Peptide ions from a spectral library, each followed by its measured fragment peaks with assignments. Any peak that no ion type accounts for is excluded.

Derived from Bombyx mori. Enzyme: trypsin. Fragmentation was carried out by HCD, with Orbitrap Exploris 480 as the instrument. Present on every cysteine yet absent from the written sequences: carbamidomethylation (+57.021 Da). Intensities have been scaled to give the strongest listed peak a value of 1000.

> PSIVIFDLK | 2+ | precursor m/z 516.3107
185.09   1000 "b2"
260.20   937 "y2"
934.56   776 "y8"
157.10   686 "a2"
734.45   647 "y6"
147.11   583 "y1"
635.38   528 "y5"
298.18   506 "b3"
522.29   500 "y4"
129.10   415 "y1-H2O"
847.53   410 "y7"
167.08   407 "b2-H2O"
376.19   403 "internal IFD"
280.17   399 "b3-H2O"
300.19   356 "internal SIV"
213.16   320 "internal IV"
375.22   307 "y3"
397.25   305 "b4"
120.08   296 "immonium F"
475.26   256 "internal VIFD"
130.09   243 "y1-NH3"
185.17   212 "internal IV-CO"
201.12   198 "internal SI"
369.25   165 "a4"
413.28   130 "internal SIVI"
173.13   107 "internal SI-CO"
242.19   107 "y2-H2O"
510.33   104 "b5"
772.42   91 "b7"
326.24   83 "internal IVI"
504.28   63 "y4-H2O"
263.10   60 "internal FD"
489.28   54 "internal IFDL"
916.55   54 "y8-H2O"
233.17   52 "internal IF-CO"
357.21   40 "y3-H2O"
270.18   39 "a3"
261.16   39 "internal IF"
379.24   38 "b4-H2O"
360.23   35 "internal VIF"
482.34   33 "a5"
282.18   32 "internal SIV-H2O"
Match confidence: very strong, 99%

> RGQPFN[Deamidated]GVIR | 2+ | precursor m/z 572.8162
444.29   1000 "y4"
701.34   892 "b6"
175.12   877 "y1"
564.30   722 "precursor-NH3++"
120.08   444 "immonium F"
373.19   442 "internal QPF"
857.43   295 "b8"
684.31   202 "b6-NH3"
559.32   188 "y5"
758.36   181 "b7"
271.18   178 "y2-NH3"
942.52   178 "a9"
803.45   172 "y7"
829.44   161 "a8"
988.52   153 "y9"
970.51   149 "b9"
158.09   140 "y1-NH3"
157.11   123 "y1-H2O"
586.31   119 "b5"
563.81   98 "precursor-H2O++"
197.10   95 "b2-NH3"
342.19   90 "b3"
Match confidence: very strong, 99%

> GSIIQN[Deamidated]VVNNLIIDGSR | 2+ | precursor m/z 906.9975
240.13   1000 "b3-H2O"
1314.71   879 "y12"
319.17   773 "y3"
1100.61   704 "y10"
1442.77   525 "y13"
258.15   433 "b3"
1001.54   418 "y9"
547.28   321 "y5"
1425.74   271 "y13-NH3"
1199.68   252 "y11"
660.37   209 "y6"
242.15   206 "internal IQ"
434.20   205 "y4"
175.12   200 "y1"
371.23   165 "b4"
199.18   144 "internal II-CO"
887.50   136 "y8"
713.38   126 "b7"
712.88   111 "y13-H2O++"
1297.68   103 "y12-NH3"
343.24   102 "a4"
1555.84   91 "y14"
773.46   89 "y7"
1424.76   88 "y13-H2O"
227.18   77 "internal II"
201.12   70 "internal SI"
Match confidence: very strong, 99%